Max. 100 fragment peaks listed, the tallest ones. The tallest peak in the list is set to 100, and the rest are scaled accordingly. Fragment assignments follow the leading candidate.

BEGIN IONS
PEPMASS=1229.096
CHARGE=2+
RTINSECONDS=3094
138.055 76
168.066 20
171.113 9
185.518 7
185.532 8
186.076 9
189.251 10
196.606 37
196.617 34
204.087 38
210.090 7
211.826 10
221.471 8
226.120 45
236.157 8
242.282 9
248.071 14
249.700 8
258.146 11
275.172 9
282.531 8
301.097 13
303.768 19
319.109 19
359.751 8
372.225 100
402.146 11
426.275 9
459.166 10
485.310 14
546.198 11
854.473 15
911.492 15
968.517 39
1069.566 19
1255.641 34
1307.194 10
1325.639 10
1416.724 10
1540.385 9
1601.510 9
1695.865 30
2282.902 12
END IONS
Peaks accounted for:
- y2, 275.172
- y3, 372.225
- y4, 485.310
- y8, 854.473
- y9, 911.492
- y10, 968.517
- y11, 1069.566
- y12, 1255.641
- y16, 1695.865
- b2, 248.071
- b3, 319.109
- y2-NH3, 258.146
- b3-H2O, 301.097
- b4-H2O, 402.146
- b5-H2O, 459.166
- b6-H2O, 546.198
- int(PQ), 226.120
Rank 1: C[Carbamidomethyl]SATGSPTPTLEWTGGPSGQLPQK
Chance of being right: 90%
PTMs: carbamidomethylation on C1 | Molecular formula: C105H165N29O37S | Theoretical neutral mass: 2456.1642 Da | Explained intensity: 50% | Protein's organism: Equus caballus | Observed mass: 2456.177 Da

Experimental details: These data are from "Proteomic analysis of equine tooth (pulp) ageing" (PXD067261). This one is from Equus caballus. Label-free proteomics of horse cheek tooth dental pulp to characterise protein changes with ageing and dental disease. Teeth came from mature adult, old healthy and diseased (apical infection) horses, with old healthy teeth as age-matched controls for disease. Experimental condition: material: dental pulp of cheek tooth; extract: guanidine hydrochloride extract. The digest was prepared with trypsin. Acquisition instrument: Q Exactive HF.